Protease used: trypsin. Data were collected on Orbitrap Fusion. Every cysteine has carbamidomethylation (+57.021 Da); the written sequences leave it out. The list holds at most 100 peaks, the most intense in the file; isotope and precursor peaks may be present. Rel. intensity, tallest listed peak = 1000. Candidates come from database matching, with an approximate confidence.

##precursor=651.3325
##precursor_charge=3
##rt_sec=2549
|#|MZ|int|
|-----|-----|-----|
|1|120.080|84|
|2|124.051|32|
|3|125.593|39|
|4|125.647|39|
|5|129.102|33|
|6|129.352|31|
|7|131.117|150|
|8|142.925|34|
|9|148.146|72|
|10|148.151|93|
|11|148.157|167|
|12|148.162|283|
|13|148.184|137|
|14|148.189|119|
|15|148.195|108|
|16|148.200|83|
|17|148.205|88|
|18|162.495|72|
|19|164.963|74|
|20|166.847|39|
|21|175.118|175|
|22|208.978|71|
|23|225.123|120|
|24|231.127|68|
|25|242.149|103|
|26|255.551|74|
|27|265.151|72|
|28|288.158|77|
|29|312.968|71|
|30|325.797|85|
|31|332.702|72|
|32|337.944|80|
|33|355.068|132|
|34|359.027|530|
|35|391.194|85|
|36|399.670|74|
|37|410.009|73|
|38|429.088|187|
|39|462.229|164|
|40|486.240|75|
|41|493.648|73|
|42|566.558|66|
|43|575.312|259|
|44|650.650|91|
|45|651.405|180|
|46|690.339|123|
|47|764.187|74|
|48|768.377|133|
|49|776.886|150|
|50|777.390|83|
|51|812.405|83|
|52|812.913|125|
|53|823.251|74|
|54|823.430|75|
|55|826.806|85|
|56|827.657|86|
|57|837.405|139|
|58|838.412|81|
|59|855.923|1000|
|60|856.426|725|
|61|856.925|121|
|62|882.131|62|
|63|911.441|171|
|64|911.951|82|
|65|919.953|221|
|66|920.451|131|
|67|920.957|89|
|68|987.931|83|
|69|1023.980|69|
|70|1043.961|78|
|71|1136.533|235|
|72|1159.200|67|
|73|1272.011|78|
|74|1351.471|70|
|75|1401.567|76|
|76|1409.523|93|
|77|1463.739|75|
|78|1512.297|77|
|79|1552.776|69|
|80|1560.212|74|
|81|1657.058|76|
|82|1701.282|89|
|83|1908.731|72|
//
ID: IQSAPRFESVFDLATDR
Match confidence: 0.99
Calculated monoisotopic mass: 1950.9799 Da; Mass error: -2.2 ppm; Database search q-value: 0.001; Measured neutral mass: 1950.976 Da
Peak assignments: 175.118 = y1 | 391.194 = y3 | 462.229 = y4 | 575.312 = y5 | 288.158 = y5++ | 690.339 = y6 | 837.405 = y7 | 1552.776 = y13 | 776.886 = y13++ | 812.405 = y14++ | 855.923 = y15++ | 919.953 = y16++ | 242.149 = b2 | 768.377 = y13-NH3++ | 911.441 = y16-NH3++ | 225.123 = b2-NH3 | 120.080 = imm F | 777.390 = y13++ isotope | 812.913 = y14++ isotope | 838.412 = y7 isotope | 856.426 = y15++ isotope | 856.925 = y15++ 2nd isotope | 911.951 = y16-NH3++ isotope | 920.451 = y16++ isotope | 920.957 = y16++ 2nd isotope